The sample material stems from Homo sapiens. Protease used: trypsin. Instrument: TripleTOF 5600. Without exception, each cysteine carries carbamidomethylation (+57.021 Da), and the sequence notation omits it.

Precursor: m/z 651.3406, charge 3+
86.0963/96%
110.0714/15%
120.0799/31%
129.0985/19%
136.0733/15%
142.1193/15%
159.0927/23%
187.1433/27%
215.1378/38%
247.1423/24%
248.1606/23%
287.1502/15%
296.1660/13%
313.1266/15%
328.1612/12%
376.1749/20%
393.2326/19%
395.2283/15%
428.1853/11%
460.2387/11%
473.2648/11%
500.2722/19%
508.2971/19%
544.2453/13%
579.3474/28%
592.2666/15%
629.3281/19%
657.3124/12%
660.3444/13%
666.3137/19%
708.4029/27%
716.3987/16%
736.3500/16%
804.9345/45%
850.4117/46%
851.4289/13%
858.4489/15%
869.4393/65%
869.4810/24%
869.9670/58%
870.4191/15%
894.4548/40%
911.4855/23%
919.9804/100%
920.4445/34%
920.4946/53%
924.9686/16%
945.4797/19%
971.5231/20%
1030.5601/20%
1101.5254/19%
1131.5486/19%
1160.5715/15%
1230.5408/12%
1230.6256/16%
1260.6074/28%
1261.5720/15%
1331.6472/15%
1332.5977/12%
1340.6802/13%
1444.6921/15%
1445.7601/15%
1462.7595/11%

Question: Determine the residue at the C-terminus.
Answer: K, lysine.

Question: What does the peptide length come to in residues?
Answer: Peptide length = 16 residues.

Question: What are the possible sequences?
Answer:
* ITELRPFNSWEALFTK | almost certain

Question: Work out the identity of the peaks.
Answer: y2+ at 248.16 | y3+ at 395.23 | y5+ at 579.35 | y6+ at 708.40 | y7+ at 894.45 | y13++ at 804.93 | y14++ at 869.44 | y15++ at 919.98 | b2+ at 215.14 | b8+ at 971.52 | a2+ at 187.14 | immonium L/I at 86.10 | immonium F at 120.08 | immonium W at 159.09

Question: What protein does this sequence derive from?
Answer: SWI/SNF-related matrix-associated actin-dependent regulator of chromatin subfamily A containing DEAD/H box 1 (SMARCAD1, Q9H4L7), residues 415 to 430.